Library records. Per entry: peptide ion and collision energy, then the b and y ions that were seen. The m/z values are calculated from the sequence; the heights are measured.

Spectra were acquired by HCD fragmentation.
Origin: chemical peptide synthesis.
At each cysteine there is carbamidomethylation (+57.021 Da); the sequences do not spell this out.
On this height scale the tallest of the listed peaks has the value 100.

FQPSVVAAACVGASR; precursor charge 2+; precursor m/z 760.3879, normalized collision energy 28
175.119	8	y1
262.151	3	y2
276.134	52	b2
390.210	9	y4
622.824	68	y13^2+
649.309	14	y6
720.346	28	y7
791.383	40	y8
862.420	55	y9
961.488	55	y10
1060.557	10	y11
1147.589	9	y12
1244.642	100	y13

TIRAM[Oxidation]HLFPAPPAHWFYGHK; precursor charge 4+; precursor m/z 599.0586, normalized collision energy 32
147.113	19	y1
186.124	3	b3^2+
215.139	15	b2
284.172	4	y2
341.193	4	y3
363.689	55	b6^2+
413.873	2	y10^3+
420.231	66	b7^2+
469.903	9	y12^3+
487.735	9	y7^2+
493.766	38	b8^2+
519.610	4	b14^3+
523.254	3	y8^2+
542.292	3	b9^2+
571.780	10	y9^2+
577.811	18	b10^2+
589.313	5	b5
620.307	100	y10^2+
626.337	7	b11^2+
651.319	14	y16^3+
651.325	14	y5
655.825	9	y11^2+
704.352	31	y12^2+
710.382	11	b13^2+
726.372	44	b6
777.886	18	y13^2+
778.911	10	b14^2+
834.428	4	y14^2+
837.404	11	y6
839.456	9	b7
986.524	7	b8
1142.553	7	y9
1154.614	4	b10

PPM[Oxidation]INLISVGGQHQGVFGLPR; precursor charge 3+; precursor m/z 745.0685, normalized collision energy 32
175.119	43	y1
195.113	18	b2
272.172	52	y2
342.148	19	b3
385.256	9	y3
442.277	31	y4
455.232	14	b4
505.780	85	y9^2+
569.275	20	b5
589.346	54	y5
598.320	15	y11^2+
626.831	35	y12^2+
676.365	19	y13^2+
680.856	33	b13^2+
682.359	36	b6
688.414	13	y6
719.881	66	y14^2+
773.396	19	b15^2+
776.423	43	y15^2+
795.443	19	b7
832.965	16	y16^2+
873.494	100	y8
882.475	22	b8
889.987	35	y17^2+
981.517	13	b19^2+
1010.553	41	y9
1020.046	11	y19^2+
1252.655	30	y12
1351.723	15	y13
1438.755	19	y14

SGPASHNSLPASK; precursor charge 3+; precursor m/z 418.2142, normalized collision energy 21
145.061	23	b2
147.113	2	y1
201.621	5	y4^2+
234.145	2	y2
242.114	3	b3
305.182	2	y3
313.151	1	b4
326.146	1	b7^2+
358.701	2	y7^2+
402.235	33	y4
427.230	2	y8^2+
470.746	12	y9^2+
506.265	19	y10^2+
515.319	2	y5
554.791	100	y11^2+
583.302	30	y12^2+
602.351	3	y6
716.394	3	y7
738.317	2	b8
940.485	1	y9